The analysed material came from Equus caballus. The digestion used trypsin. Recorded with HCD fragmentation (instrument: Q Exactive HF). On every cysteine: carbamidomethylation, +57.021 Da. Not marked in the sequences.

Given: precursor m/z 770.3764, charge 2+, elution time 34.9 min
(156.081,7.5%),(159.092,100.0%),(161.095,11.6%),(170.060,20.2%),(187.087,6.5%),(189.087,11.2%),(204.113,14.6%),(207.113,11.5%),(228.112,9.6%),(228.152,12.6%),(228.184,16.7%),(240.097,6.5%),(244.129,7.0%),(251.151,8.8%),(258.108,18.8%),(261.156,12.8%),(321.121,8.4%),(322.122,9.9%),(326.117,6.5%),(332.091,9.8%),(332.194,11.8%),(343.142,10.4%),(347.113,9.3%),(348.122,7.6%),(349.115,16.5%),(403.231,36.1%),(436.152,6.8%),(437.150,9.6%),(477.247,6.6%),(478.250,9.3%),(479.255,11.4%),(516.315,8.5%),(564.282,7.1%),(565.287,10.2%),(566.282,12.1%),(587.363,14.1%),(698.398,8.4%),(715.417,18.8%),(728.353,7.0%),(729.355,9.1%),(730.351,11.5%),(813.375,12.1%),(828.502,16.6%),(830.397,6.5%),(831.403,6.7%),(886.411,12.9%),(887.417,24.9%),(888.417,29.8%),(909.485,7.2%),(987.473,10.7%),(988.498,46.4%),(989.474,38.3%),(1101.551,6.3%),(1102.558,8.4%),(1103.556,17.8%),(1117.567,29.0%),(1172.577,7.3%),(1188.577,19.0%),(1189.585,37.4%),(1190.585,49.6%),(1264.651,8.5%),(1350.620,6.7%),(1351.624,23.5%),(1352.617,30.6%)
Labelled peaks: {"y2": 261.16, "y3": 332.19, "y4": 403.23, "y5": 516.32, "y6": 587.36, "y7": 715.42, "y8": 828.50, "y10": 1117.57, "y11": 1264.65, "b2": 189.09, "y2-NH3": 244.13, "b3-H2O": 258.11, "a2": 161.10, "int. FEC": 437.15}
Candidates, best first:
1. TSSFECIQAIAANK, 0.99
Modified residues: only the fixed ones | Calculated monoisotopic mass: 1538.7399 Da | Mass error: -1.1 ppm | Bonds covered: 10 of 13 | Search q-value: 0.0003 | Measured neutral mass: 1538.738 Da | Residues the ladder does not order: T1-S2, E5-C6, N13-K14